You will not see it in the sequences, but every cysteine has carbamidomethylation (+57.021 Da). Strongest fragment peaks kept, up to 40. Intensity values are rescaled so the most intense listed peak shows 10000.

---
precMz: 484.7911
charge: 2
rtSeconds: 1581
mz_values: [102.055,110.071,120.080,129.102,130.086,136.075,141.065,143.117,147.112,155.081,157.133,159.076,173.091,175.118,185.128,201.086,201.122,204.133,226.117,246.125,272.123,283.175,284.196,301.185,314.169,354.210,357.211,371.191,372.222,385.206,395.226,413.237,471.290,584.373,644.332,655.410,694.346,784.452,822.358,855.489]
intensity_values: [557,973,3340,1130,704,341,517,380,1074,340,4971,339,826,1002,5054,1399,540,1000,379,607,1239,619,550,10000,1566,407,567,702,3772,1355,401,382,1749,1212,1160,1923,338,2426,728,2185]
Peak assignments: 102.055 = imm E; 129.102 = y1-H2O; 130.086 = y1-NH3; 147.112 = y1; 155.081 = int(PG); 157.133 = a2; 173.091 = int(AE-CO); 185.128 = b2; 201.086 = int(AE); 204.133 = y2; 226.117 = int(APG); 272.123 = int(AEA); 283.175 = y3-H2O; 284.196 = int(AIV); 301.185 = y3; 314.169 = b3; 354.210 = y4-H2O; 357.211 = a4; 372.222 = y4; 385.206 = b4; 413.237 = int(EAIV); 471.290 = y5; 584.373 = y6; 655.410 = y7; 784.452 = y8; 855.489 = y9
Assignment: IAEAIVAPGK
Confidence: high
PTMs: none
Chemical formula: C44H77N11O13
Theoretical neutral mass: 967.5702 Da
Matched intensity: 81%
Bond coverage: 9 of 9
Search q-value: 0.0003
Neutral mass: 967.568 Da
Order taken from the database: none

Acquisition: The sample was taken from Actinia fragacea. Proteins were digested with trypsin. Acquisition details: instrument Q Exactive HF, fragmentation HCD.